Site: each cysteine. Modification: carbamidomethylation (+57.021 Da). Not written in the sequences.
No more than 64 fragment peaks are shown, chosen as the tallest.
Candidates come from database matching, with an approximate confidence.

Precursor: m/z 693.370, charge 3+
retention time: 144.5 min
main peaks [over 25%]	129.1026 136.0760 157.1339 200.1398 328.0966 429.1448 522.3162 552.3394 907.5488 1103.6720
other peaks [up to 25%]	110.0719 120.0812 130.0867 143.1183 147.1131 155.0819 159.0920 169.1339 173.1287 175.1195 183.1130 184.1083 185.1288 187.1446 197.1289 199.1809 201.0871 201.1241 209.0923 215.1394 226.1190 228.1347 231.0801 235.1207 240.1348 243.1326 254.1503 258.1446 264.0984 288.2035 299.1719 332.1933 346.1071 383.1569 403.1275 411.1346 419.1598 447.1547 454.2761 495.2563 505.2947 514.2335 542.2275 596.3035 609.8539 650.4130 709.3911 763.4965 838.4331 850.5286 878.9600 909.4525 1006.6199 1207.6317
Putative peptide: QSMTLN(deam)LADPVGSLKPHLR
How sure: uncertain, 45%
Not ruled out: Q(deam)SMTLNLADPVGSLKPHLR, uncertain, 40%
The fragments leave the site open.
Protein: Transcription factor Jun (JUN, P05412)
Residues: 36-54
Species: Homo sapiens
Measured neutral mass: 2077.088 Da
Ion assignments, assuming the first:
* 110.0719 = immonium H
* 175.1195 = y1
* 240.1348 = internal-GSL-H2O
* 254.1503 = internal-PVG
* 258.1446 = internal-GSL
* 288.2035 = y2
* 454.2761 = y8²⁺
* 505.2947 = y4-NH3
* 522.3162 = y4
* 552.3394 = y10²⁺
* 609.8539 = y11²⁺
* 650.4130 = y5
* 763.4965 = y6
* 850.5286 = y7
* 907.5488 = y8
* 1006.6199 = y9
* 1103.6720 = y10

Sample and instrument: Taxonomy: Homo sapiens. Recorded for this sample: material: fibroblast cells; treatment: interleukin 1-beta; extract: nuclear protein fraction; method: data-dependent LC-MS/MS, Q Exactive, label-free. The sample was digested using trypsin. Spectra were acquired by HCD fragmentation.